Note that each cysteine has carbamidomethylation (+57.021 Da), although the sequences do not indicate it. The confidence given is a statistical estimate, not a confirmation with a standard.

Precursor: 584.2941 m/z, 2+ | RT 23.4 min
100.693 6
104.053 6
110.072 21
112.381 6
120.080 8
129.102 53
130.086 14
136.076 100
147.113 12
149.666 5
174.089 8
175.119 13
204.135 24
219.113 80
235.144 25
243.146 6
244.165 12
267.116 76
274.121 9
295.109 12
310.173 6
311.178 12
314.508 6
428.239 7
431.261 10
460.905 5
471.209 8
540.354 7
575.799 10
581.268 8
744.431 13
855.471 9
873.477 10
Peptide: YMEANKNIGK, probability 99%
Formula: C50H82N14O16S | Explained intensity: 58% | Bonds covered: 5 of 9 | Protein: Quinone oxidoreductase PIG3 (TP53I3, Q53FA7) | Residues: 316-325 | Protein's organism: Homo sapiens | Order not shown by the fragments: Y1-M2, A4-K6, N7-I8
Fragment annotation: y1 at 147.113 | y2 at 204.135 | y4 at 431.261 | y7 at 744.431 | y8 at 873.477 | b2 at 295.109 | y1-H2O at 129.102 | y1-NH3 at 130.086 | y8-H2O at 855.471 | y8-H2O(2+) at 428.239 | a2 at 267.116 | int(NK) at 243.146 | immonium M at 104.053 | immonium Y at 136.076

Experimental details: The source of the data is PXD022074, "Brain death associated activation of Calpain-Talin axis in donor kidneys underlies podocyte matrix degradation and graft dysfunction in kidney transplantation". Taxon: Homo sapiens. Sample conditions: run type: fraction series; material: kidney cortex biopsy, pooled; fraction: gel slice 16. Proteolysis was carried out with trypsin. The mass spectrometer was Q Exactive HF.